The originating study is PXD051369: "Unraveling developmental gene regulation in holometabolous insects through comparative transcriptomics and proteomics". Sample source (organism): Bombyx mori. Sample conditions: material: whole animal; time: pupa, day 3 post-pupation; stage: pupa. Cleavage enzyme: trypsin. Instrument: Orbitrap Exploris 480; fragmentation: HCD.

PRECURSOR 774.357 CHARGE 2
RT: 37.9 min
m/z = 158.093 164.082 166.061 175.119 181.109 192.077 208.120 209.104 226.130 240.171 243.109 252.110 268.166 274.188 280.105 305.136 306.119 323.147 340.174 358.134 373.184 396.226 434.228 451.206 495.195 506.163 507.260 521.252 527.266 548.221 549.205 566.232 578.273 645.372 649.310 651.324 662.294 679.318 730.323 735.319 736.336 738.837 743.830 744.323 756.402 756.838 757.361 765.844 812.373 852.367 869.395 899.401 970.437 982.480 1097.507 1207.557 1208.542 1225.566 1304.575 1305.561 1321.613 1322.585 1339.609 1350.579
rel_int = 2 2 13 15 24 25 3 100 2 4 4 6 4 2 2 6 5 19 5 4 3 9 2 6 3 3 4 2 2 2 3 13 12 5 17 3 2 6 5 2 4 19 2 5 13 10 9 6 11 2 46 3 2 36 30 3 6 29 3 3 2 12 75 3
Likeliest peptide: AHNQDLGYAGSC(cam)VR (99%)
Matched intensity: 80%
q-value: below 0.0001
Stretches of unproven order: S11-C12
What each peak is: y1-NH3 (158.093) | y1 (175.119) | a2 (181.109) | b2 (209.104) | int(NQ) (243.109) | int(HN) (252.110) | y2 (274.188) | b3-H2O (305.136) | b3-NH3 (306.119) | b3 (323.147) | int(NQD) (358.134) | b4 (451.206) | int(HNQD) (495.195) | y4 (521.252) | b5-H2O (548.221) | b5-NH3 (549.205) | b5 (566.232) | y5 (578.273) | y6 (649.310) | a6 (651.324) | b6-NH3 (662.294) | b6 (679.318) | y13-NH3^2+ (730.323) | b7 (736.336) | y13^2+ (738.837) | precursor-NH3^2+ (765.844) | y7 (812.373) | y8-NH3 (852.367) | y8 (869.395) | b8 (899.401) | b9 (970.437) | y9 (982.480) | y10 (1097.507) | y11-H2O (1207.557) | y11-NH3 (1208.542) | y11 (1225.566) | y12-NH3 (1322.585) | y12 (1339.609)